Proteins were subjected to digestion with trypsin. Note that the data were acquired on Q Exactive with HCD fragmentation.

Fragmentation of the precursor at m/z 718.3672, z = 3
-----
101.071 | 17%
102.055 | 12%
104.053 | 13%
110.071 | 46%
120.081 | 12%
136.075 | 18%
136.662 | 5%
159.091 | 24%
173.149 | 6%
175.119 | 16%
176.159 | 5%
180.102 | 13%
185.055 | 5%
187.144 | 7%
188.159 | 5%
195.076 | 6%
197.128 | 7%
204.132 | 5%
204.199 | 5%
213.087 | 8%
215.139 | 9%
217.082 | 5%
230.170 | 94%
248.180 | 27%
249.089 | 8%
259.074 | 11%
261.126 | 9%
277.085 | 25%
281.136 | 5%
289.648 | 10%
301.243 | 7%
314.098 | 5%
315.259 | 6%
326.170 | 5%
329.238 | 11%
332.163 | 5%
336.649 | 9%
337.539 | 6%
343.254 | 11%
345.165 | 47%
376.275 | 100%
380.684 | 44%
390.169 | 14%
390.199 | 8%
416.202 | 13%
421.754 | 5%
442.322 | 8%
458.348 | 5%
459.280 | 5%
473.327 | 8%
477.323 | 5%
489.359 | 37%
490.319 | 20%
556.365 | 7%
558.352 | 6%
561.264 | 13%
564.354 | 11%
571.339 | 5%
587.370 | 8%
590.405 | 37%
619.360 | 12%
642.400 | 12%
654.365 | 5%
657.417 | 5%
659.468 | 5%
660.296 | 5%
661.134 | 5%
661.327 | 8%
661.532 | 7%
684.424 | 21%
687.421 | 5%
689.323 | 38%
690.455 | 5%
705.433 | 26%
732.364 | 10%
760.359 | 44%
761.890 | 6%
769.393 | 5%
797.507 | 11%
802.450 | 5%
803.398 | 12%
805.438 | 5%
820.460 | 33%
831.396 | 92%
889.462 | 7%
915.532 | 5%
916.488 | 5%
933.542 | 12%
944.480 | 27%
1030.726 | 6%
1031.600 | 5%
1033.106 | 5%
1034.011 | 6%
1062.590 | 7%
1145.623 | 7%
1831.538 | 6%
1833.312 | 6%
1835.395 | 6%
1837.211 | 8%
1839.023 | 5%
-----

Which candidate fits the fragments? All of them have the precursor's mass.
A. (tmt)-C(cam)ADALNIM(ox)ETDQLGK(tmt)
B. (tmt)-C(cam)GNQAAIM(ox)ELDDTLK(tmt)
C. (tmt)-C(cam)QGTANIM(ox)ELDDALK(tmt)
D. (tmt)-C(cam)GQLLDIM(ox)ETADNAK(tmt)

The answer is B. Matched b and y ions per candidate: 2 for A, 13 for B, 3 for C and 3 for D.

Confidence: 99%
Assignments:
imm Q 101.071
imm E 102.055
imm M 104.053
intact tag 230.170
AIM(ox) internal 332.163
y(1) 376.275
IM(ox)E internal 390.169
b(1) 390.199
y(2) 489.359
b(3) 561.264
y(3) 590.405
a(4) 661.327
y(4)-H2O 687.421
b(4) 689.323
y(4) 705.433
a(5) 732.364
b(5) 760.359
y(5)-H2O 802.450
a(6) 803.398
y(5) 820.460
b(6) 831.396
y(6)-H2O 915.532
a(7) 916.488
y(6) 933.542
b(7) 944.480
y(7) 1062.590
y(8)-CH4SO 1145.623